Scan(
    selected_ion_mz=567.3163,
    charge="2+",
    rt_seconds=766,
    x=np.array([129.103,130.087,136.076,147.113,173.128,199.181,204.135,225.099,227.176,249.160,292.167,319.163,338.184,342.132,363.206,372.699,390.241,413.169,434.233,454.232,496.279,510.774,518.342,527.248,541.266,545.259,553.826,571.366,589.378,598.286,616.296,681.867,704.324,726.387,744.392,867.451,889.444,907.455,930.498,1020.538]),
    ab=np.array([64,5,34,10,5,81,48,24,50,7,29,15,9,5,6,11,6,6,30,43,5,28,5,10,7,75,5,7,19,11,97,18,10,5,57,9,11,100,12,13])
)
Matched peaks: y(1)-H2O 129.103, y(1)-NH3 130.087, imm(Y) 136.076, y(1) 147.113, a(2) 199.181, y(2) 204.135, b(2) 227.176, int. YK 292.167, y(3) 319.163, int. PED 342.132, int. YKA 363.206, y(7)++ 372.699, b(3) 390.241, int. APED 413.169, y(8)++ 454.232, y(9)++ 510.774, y(5)-H2O 527.248, y(5) 545.259, b(5)-H2O 571.366, b(5) 589.378, y(6)-H2O 598.286, y(6) 616.296, y(7)-H2O 726.387, y(7) 744.392, y(8)-H2O 889.444, y(8) 907.455, b(8) 930.498, y(9) 1020.538
Putative peptide: LLYKAPEDGK, 0.99
PTMs: none
Chemical formula: C52H84N12O16
Precursor error: +4.6 ppm
Explained intensity: 86%
Bond coverage: 8 of 9
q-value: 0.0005
Protein match: NAD(P)-dependent iron-only hydrogenase diaphorase component flavoprotein (SAMN02745219_01251, A0A1M6EML6)
Residues: 92-101
Precursor neutral mass: 1132.618 Da

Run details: Species: Desulfofundulus sp. TPOSR. Protease: trypsin. The measurements used Orbitrap Exploris 480 as the mass spectrometer and HCD for fragmentation.